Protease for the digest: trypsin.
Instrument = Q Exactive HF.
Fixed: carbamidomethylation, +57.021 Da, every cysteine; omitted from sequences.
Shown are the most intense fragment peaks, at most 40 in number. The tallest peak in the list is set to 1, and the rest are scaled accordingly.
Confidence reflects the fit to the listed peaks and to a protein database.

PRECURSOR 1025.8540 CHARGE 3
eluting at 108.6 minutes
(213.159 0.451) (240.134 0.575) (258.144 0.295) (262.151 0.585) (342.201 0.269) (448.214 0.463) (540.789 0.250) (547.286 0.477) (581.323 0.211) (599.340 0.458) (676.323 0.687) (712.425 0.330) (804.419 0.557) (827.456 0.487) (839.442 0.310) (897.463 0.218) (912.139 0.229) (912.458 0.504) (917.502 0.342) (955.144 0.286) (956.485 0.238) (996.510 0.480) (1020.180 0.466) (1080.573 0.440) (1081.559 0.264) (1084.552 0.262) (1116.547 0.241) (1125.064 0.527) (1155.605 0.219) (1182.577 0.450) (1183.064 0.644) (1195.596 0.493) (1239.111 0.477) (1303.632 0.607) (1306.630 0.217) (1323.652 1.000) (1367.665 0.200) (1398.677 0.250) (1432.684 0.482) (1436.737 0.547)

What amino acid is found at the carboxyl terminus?
Arginine [R].

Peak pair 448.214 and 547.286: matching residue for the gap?
Delta = 99.072; match: valine (V) (residue mass 99.068).

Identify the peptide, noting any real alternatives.
VIEKELDEQAQDQLIQDYLKEVGESR
Reliability: near certain, 99%

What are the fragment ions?
262.15: y_2; 448.21: y_4; 547.29: y_5; 676.32: y_6; 804.42: y_7; 917.50: y_8; 1080.57: y_9; 540.79: y_9^2+; 1195.60: y_10; 1323.65: y_11; 1436.74: y_12; 839.44: y_14^2+; 996.51: y_17^2+; 1125.06: y_19^2+; 1182.58: y_20^2+; 1239.11: y_21^2+; 1303.63: y_22^2+; 1367.67: y_23^2+; 213.16: b_2; 342.20: b_3; 599.34: b_5; 712.43: b_6; 827.46: b_7; 956.49: b_8; 1084.55: b_9; 1155.61: b_10; 1398.68: b_12; 1306.63: y_11-17; 1116.55: y_19-17^2+; 581.32: b_5-18; 1020.18: precursor-17^3+; 240.13: EK-18 internal; 258.14: EK internal

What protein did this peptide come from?
ATP synthase subunit b (atpF, A0ABN3ZDJ2), residues 147 to 172.

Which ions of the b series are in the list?
b2, b3, b5, b6, b7, b8, b9, b10 and b12.

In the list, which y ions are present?
y2, y4, y5, y6, y7, y8, y9, y10, y11, y12, y14, y17, y19, y20, y21, y22 and y23.